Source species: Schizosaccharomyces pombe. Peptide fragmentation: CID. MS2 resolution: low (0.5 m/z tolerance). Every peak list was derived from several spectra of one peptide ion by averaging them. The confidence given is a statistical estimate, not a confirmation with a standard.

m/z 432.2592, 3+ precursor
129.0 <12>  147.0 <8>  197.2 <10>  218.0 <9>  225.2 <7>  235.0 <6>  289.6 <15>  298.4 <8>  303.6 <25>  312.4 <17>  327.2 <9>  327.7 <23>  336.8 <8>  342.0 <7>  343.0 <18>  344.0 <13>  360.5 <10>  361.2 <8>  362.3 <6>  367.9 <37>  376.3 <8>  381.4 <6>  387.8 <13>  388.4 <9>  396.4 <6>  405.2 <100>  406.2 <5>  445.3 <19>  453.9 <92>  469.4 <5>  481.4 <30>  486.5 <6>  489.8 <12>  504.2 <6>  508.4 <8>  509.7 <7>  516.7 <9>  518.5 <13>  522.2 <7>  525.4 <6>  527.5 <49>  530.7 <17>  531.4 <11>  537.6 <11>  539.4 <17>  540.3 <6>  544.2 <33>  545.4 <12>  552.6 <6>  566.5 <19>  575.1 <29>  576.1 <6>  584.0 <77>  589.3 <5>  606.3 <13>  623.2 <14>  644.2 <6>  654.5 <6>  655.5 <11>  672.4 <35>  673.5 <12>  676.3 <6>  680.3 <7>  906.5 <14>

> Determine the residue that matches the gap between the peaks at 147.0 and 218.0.
The gap equals 71.0 and corresponds to alanine (A), which has a residue mass of 71.0.

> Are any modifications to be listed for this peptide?
Negative.

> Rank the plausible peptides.
KIFPHQINVAK, 99%

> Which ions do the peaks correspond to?
- 129.0: y1-H2O+
- 147.0: y1+
- 218.0: y2+
- 225.2: b2-NH3+
- 312.4: b5++
- 336.8: y6++
- 361.2: a3+
- 376.3: b6++
- 405.2: y7++
- 453.9: y8++
- 489.8: b8++
- 527.5: y9++
- 539.4: b9++
- 544.2: y5+
- 584.0: y10++
- 623.2: b5+
- 672.4: y6+
- 673.5: y6+ M+1
- 906.5: y8+

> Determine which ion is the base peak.
What appears at m/z 405.2 is y7++, namely the last 7 residues (HQINVAK), charge 2+.

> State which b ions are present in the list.
b5, b6, b8 and b9.

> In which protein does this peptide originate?
Fatty acid synthase subunit beta (fas1, Q9UUG0), residues 2017 to 2027.

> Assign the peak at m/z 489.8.
That peak, m/z 489.8, is b8++: the first 8 residues (KIFPHQIN), charge 2+.